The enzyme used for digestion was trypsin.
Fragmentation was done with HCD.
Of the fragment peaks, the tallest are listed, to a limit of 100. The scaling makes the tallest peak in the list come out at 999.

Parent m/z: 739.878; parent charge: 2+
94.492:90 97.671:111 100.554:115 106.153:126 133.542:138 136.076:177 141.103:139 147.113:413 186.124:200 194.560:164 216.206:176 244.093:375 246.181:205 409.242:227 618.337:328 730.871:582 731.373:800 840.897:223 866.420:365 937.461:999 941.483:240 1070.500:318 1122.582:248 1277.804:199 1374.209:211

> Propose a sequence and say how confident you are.
* ENLK[Carbamidomethyl]AAQEEYVK - 0.90

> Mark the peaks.
136.076,Y immonium
147.113,y1+
244.093,b2+
246.181,y2+
409.242,y3+
618.337,y10++
730.871,p-H2O++
731.373,p-NH3++
866.420,y7+
937.461,y8+
941.483,b8+
1070.500,b9+
1122.582,y9+